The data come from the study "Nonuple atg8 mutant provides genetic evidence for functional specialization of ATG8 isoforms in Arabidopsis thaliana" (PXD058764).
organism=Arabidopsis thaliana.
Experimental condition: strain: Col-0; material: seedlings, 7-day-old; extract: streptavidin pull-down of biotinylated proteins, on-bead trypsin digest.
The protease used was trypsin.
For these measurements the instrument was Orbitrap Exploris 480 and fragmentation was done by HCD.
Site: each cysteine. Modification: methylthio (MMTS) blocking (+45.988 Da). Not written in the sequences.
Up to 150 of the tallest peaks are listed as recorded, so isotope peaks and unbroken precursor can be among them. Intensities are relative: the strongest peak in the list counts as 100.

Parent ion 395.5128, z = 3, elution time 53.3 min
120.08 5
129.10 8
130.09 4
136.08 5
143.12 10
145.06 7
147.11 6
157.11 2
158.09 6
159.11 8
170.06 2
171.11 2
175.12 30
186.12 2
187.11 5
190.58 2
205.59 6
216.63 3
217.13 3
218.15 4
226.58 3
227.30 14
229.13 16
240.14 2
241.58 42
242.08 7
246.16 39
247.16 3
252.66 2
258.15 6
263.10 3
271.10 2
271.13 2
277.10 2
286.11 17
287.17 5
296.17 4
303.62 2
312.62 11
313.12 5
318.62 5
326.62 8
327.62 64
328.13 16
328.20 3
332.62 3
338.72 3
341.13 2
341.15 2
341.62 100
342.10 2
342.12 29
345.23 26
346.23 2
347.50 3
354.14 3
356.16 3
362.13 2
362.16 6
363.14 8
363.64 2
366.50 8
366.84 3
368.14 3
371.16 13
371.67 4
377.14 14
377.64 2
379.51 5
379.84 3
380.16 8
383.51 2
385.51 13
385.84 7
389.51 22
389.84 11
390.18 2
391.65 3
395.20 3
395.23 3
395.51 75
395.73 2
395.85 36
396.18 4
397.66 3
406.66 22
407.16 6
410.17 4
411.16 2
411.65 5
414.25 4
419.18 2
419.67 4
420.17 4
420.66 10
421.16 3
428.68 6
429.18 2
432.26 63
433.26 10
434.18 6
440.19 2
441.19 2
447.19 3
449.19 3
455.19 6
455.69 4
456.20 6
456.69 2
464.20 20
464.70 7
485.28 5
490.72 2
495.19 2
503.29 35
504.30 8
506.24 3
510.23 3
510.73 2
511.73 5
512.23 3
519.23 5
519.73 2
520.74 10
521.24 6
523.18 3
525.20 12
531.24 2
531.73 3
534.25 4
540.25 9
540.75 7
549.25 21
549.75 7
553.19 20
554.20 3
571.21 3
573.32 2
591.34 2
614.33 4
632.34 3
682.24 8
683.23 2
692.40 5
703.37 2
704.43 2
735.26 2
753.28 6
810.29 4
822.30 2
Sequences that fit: {"SGLADAEASVAR + a calcium ion in place of two protons (+37.947 Da) (site open)": "90%"}
Precursor neutral mass: 1183.517 Da
Peaks accounted for:
- int GL-CO, 143.12
- b2, 145.06
- y1-H2O, 157.11
- y1-NH3, 158.09
- int SV-CO, 159.11
- int GL, 171.11
- y1, 175.12
- int SV, 187.11
- y4(2+), 216.63
- y2-NH3, 229.13
- b3-H2O, 240.14
- y2, 246.16
- y2 M+1, 247.16
- b3, 258.15
- y3-NH3, 328.20
- y3, 345.23
- y3 M+1, 346.23
- y10(3+), 347.50
- y11(3+), 366.50
- y11(3+) M+1, 366.84
- parent-H2O(3+), 389.51
- parent-H2O(3+) M+1, 389.84
- parent-H2O(3+) M+2, 390.18
- parent(3+), 395.51
- parent(3+) M+1, 395.85
- parent(3+) M+2, 396.18
- y4-H2O, 414.25
- y8-H2O(2+), 419.67
- y8-NH3(2+), 420.17
- y8(2+), 428.68
- y8(2+) M+1, 429.18
- y4, 432.26
- y4 M+1, 433.26
- y9-H2O(2+), 455.19
- y9-H2O(2+) M+1, 455.69
- y9(2+), 464.20
- y9(2+) M+1, 464.70
- y5-H2O, 485.28
- y5, 503.29
- y5 M+1, 504.30
- y10-H2O(2+), 511.73
- y10-H2O(2+) M+1, 512.23
- y10(2+), 520.74
- y10(2+) M+1, 521.24
- a6, 525.20
- y11-H2O(2+), 540.25
- y11-H2O(2+) M+1, 540.75
- y11(2+), 549.25
- y11(2+) M+1, 549.75
- b6, 553.19
- b6 M+1, 554.20
- y6-H2O, 614.33
- y6, 632.34
- b7, 682.24
- y7, 703.37
- b8-H2O, 735.26
- b8, 753.28
- b9-H2O, 822.30